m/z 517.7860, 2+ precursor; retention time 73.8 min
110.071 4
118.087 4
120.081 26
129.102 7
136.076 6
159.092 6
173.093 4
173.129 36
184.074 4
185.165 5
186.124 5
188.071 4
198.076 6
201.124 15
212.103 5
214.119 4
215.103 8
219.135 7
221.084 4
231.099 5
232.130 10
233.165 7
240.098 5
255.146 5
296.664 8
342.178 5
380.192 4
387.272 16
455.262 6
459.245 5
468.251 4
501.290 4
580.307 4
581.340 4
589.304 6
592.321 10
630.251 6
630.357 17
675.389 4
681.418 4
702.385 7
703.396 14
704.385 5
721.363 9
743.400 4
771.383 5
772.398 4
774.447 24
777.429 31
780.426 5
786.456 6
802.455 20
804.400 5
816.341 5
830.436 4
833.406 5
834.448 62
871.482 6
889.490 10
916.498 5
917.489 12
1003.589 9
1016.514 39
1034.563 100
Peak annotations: y1 +V = 118.087 | y2 +H = 255.146 | y3 +S = 342.178 | y4 +L = 455.262 | y5 +H = 592.321 | y5^2 = 296.664 | y6 +E = 721.363 | y7 +L = 834.448 | b2 +SL = 201.124 | b5 +LEH = 580.307 | b7 +LS = 780.426 | b8 +H = 917.489 | b8^2 = 459.245 | b6-18 = 675.389 | a2 = 173.129 | a8 = 889.490 | prec = 1034.563 | LEH internal = 380.192 | Imm-H = 110.071
Possible sequences:
#1 SLLEHLSHV, probability 99%
Modified residues: none; Elemental formula: C46H75N13O14; Precursor error: +1.7 ppm; Matched intensity: 45%; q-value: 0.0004; Protein's organism: Homo sapiens; Stretches of unproven order: S1-L2

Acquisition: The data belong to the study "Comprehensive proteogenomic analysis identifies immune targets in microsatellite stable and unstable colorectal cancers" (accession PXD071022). The sample is from Homo sapiens. Conditions of this sample: material: primary tumor tissue (colon); clinical group: colorectal adenocarcinoma; extract: HLA class I peptides (W6/32 immunoprecipitation). Undigested sample; no protease applied. Spectra from Orbitrap Ascend.